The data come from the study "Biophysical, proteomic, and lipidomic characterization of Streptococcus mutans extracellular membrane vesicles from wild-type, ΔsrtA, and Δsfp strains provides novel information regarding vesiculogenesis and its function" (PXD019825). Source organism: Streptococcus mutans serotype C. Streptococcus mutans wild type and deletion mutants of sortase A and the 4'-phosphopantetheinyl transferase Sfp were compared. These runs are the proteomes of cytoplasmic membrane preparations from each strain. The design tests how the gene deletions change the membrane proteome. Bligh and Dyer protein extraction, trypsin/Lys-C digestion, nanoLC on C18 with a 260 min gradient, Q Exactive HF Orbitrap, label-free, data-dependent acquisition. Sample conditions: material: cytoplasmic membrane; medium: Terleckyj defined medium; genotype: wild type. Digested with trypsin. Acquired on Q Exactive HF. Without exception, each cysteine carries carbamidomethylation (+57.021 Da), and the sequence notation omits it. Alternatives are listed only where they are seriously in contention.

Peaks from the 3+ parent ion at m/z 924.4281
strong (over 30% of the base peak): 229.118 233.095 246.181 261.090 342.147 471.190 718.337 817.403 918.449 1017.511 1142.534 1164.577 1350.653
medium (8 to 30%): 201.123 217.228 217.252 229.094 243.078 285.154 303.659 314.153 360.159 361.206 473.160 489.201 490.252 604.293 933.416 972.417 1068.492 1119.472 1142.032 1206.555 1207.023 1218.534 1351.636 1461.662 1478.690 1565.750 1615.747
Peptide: EMVEFSAQAYHQGEFVTVNNEDVK [almost certain]
Formula: C121H179N31O42S
Monoisotopic mass: 2770.2545 Da
Bonds covered: 16 of 23
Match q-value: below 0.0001
Source protein: Alkyl hydroperoxide reductase C (ahpC, O66265)
Taxon: Streptococcus mutans
Residues whose order the peaks leave open: E1-M2, S6-Y10, G13-E14, V23-K24
Ions assigned: 201.123 internal VT; 229.094 internal NN; 229.118 internal VE; 233.095 a2; 243.078 b2-H2O; 246.181 y2; 261.090 b2; 342.147 b3-H2O; 360.159 b3; 361.206 y3; 471.190 b4-H2O; 473.160 internal NNED; 489.201 b4; 490.252 y4; 604.293 y5; 718.337 y6; 817.403 y7; 918.449 y8; 1017.511 y9; 1068.492 y19++; 1142.032 y20++; 1164.577 y10; 1206.555 y21++; 1350.653 y12; 1461.662 y13-NH3; 1478.690 y13; 1615.747 y14